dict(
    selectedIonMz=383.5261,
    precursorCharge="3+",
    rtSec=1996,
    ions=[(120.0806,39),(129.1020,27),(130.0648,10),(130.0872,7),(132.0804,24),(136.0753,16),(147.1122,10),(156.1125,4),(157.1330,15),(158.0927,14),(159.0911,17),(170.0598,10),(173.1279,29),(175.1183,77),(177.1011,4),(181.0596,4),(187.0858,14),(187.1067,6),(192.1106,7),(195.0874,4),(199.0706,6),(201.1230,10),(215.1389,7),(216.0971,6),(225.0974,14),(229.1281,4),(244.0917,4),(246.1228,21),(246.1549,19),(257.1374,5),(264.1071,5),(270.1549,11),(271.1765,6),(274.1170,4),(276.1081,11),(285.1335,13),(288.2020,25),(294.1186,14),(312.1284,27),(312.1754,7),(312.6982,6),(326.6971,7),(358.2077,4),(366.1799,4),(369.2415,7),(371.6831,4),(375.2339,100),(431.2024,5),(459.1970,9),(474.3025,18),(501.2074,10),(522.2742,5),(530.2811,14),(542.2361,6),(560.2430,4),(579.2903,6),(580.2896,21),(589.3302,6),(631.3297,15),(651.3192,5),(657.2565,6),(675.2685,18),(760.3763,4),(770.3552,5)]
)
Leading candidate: SSHFTDVSLR
ID confidence: high, 99%
Chemical formula: C49H77N15O17
Mass error: -5.0 ppm
Bonds covered: 7 of 9
Protein: Serine-protein kinase ATM (Atm, Q62388)
Neutral mass: 1147.556 Da
Assignments: 120.0806: imm F; 158.0927: y1-NH3; 173.1279: internal-SL-CO; 175.1183: y1; 187.1067: internal-VS; 201.1230: internal-SL; 225.0974: internal-SH; 257.1374: internal-HF-CO; 271.1765: y2-NH3; 285.1335: internal-HF; 288.2020: y2; 294.1186: b3-H2O; 312.1284: b3; 358.2077: y3-NH3; 375.2339: y3; 431.2024: a4; 459.1970: b4; 474.3025: y4; 501.2074: internal-HFTD; 542.2361: b5-H2O; 560.2430: b5; 589.3302: y5; 657.2565: b6-H2O; 675.2685: b6

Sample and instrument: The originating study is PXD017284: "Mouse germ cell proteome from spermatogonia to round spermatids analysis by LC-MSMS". The material is from Mus musculus. Conditions of this sample: material: male germ cells; fraction: fraction 2. The proteins were cleaved with trypsin. Instrument: Q Exactive HF (fragmentation by HCD).